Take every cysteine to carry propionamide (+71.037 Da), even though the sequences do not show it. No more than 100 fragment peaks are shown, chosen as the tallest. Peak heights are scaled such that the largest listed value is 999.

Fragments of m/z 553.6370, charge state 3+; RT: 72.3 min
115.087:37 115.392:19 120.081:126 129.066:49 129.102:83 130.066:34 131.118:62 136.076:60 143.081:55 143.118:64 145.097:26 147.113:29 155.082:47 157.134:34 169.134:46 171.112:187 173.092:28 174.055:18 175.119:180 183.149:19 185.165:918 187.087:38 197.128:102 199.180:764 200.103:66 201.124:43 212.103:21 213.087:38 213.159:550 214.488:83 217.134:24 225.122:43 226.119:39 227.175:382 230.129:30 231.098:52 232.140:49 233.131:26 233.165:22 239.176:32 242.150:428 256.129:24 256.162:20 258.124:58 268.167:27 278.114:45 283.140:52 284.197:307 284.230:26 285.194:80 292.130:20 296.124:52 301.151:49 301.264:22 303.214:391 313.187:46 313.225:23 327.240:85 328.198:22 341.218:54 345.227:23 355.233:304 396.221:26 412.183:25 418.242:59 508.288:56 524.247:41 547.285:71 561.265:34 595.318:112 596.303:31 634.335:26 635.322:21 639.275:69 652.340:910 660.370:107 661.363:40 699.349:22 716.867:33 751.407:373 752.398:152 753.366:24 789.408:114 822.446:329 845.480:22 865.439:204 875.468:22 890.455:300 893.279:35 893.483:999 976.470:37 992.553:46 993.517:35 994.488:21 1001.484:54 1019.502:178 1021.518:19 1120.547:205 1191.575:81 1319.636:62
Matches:
- ILLGAATETELEDKR - 0.99
Modified residues: none; Formula: C71H123N19O26; Mass error: +0.3 ppm; From protein: Uncharacterized protein (PANT1444_LOCUS16853, A0A7S0F3G3); Residues the ladder does not order: G4-A5
Fragment assignments: 175.119 [y1]; 199.180 [a2]; 200.103 [GAA internal]; 227.175 [b2]; 242.150 [LGA internal]; 284.197 [LLG internal]; 301.151 [GAAT internal]; 303.214 [y2]; 313.187 [LGAA internal]; 355.233 [LLGA internal]; 418.242 [y3]; 547.285 [y4]; 596.303 [y10++]; 660.370 [y5]; 716.867 [y13++]; 789.408 [y6]; 890.455 [y7]; 1001.484 [y8-H2O]; 1019.502 [y8]; 1120.547 [y9]; 1191.575 [y10]; 1319.636 [y12]

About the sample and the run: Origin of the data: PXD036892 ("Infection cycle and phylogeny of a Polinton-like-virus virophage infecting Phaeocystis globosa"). Recorded for this sample: method: Q Exactive HF. The sample was digested using trypsin. Acquired with HCD fragmentation.